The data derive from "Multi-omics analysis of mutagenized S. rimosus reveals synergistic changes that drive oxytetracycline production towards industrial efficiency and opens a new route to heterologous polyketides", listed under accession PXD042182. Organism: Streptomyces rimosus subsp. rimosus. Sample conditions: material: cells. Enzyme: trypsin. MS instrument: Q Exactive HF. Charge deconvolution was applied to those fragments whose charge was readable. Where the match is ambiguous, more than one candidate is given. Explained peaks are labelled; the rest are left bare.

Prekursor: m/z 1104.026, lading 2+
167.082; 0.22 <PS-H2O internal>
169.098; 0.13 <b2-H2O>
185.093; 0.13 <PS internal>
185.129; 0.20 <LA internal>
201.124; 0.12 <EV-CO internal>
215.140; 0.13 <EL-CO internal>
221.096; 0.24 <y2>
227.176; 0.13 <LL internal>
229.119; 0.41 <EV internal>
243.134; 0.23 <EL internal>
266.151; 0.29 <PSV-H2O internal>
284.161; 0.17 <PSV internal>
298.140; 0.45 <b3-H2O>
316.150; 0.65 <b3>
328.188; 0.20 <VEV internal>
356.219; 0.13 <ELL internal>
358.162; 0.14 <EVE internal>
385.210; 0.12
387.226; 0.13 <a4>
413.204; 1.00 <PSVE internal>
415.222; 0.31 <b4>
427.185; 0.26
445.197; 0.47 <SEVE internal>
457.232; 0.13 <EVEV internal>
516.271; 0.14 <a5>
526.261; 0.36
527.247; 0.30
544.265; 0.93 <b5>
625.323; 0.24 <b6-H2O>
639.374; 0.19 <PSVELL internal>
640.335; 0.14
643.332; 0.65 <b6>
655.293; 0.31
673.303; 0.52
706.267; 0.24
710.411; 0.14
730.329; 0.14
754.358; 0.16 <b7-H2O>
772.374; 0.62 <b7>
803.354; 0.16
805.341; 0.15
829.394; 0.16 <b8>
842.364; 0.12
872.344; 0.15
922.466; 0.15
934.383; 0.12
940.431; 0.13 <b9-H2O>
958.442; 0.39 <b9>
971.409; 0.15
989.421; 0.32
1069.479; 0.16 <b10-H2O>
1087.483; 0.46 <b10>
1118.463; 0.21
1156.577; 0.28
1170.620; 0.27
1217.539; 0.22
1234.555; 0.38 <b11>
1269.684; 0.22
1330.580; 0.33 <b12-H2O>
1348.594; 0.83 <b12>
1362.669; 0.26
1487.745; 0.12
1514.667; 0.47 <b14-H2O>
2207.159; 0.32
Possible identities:
* VSEVEVEGEEFNPSVELLAM (99%)
PTMs: none; Molecular formula: C96H151N21O36S; Calculated mass: 2206.0351 Da; Explained intensity: 68%; Bond coverage: 11 of 19; Taxon: Streptomyces rimosus; Measured neutral mass: 2206.037 Da; Peptide ends: one end was not made by the enzyme